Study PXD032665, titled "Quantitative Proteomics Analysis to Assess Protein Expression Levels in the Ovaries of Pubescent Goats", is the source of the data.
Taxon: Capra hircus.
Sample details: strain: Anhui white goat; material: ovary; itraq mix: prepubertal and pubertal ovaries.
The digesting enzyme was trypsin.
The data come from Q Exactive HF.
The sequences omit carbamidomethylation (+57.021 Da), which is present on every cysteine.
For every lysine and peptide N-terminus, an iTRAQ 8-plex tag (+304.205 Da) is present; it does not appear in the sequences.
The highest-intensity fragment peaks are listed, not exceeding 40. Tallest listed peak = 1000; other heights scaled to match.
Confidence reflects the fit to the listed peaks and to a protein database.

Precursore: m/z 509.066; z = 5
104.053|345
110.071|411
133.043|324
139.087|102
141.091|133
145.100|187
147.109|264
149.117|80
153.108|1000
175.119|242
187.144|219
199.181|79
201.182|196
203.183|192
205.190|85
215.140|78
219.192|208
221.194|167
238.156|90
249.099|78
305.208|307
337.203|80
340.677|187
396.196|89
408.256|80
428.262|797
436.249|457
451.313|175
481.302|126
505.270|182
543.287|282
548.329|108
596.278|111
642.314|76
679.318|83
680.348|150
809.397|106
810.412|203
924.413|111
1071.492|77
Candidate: MCTLIDKFDEHDGPVR, near certain, 99%
Mods: only the fixed ones
Monoisotopic mass: 2540.2977 Da
Measured neutral mass: 2540.294 Da
Peak annotations: y1+ (175.119), y4+ (428.262), y5+ (543.287), y6+ (680.348), y6++ (340.677), y7+ (809.397), y8+ (924.413), y9+ (1071.492), b1+ (436.249), b2+ (596.278), b4+ (810.412), y7-H2O++ (396.196), b3-H2O+ (679.318), a1+ (408.256), internal-TL-CO (187.144), internal-TL (215.140), imm(M) (104.053), imm(H) (110.071), imm(C(cam)) (133.043)